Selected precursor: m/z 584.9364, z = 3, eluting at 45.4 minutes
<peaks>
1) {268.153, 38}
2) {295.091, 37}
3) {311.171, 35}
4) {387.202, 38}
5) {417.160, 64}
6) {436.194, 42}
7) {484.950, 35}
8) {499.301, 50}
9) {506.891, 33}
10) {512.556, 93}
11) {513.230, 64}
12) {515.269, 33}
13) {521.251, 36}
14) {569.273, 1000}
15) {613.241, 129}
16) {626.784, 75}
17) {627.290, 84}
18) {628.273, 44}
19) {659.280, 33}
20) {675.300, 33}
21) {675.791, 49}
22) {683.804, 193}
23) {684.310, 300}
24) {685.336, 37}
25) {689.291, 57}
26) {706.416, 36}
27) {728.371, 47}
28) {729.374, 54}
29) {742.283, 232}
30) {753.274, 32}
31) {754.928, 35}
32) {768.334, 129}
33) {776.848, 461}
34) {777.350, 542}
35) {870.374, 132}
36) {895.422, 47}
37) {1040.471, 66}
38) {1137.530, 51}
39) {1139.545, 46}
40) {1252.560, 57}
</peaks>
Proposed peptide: SLWNDPGIKEC(+57.02)YDR (0.99)
Mods: carbamidomethylation on C11
Elemental formula: C76H113N21O25S
Error: -3.6 ppm
Intensity explained: 77%
Bond coverage: 8 of 13
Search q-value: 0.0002
Neutral mass: 1751.787 Da
Residues the ladder does not order: S1-L2, G7-I8, C11-R14
Labelled peaks: 387.202 [b_3], 569.273 [y_9(2+)], 613.241 [y_4], 626.784 [y_10(2+)], 627.290 [y_10(2+) 13C], 675.300 [y_11-NH3(2+)], 683.804 [y_11(2+)], 684.310 [y_11(2+) 13C], 685.336 [internal-PGIKEC(+57.02)], 742.283 [y_5], 768.334 [y_12-NH3(2+)], 776.848 [y_12(2+)], 777.350 [y_12(2+) 13C], 870.374 [y_6], 1040.471 [y_8], 1137.530 [y_9], 1252.560 [y_10]

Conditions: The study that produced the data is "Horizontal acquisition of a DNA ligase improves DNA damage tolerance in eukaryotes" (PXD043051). Organism of origin: Adineta vaga. Sample conditions: material: whole animal soluble protein extract. Digestion: trypsin. Run on timsTOF Pro.